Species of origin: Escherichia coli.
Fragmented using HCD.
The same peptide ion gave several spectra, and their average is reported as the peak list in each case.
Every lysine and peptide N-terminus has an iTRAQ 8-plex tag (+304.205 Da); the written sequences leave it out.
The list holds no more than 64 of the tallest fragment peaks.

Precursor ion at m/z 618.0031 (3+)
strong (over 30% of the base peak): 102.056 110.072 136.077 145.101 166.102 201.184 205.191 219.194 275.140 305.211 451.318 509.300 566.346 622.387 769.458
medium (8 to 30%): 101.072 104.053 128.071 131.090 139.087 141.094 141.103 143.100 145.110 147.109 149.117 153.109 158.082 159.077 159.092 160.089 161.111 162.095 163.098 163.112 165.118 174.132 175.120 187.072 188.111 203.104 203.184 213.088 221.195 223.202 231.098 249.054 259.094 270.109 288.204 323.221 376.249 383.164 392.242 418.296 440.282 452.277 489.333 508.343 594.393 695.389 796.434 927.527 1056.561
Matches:
#1 FGLFTGETEDK [99%]
Calculated monoisotopic mass: 1850.9876 Da; Explained intensity: 32%; Cleavages seen: 9 of 10; Taxon: Escherichia coli; Residues the ladder does not order: T5-G6
Peak annotations:
- E immonium, 102.056
- cleaved tag, 305.211
- y1, 451.318
- b1, 452.277
- b2, 509.300
- y2, 566.346
- a3, 594.393
- b3, 622.387
- y3, 695.389
- b4, 769.458
- y4, 796.434
- b6, 927.527
- b7, 1056.561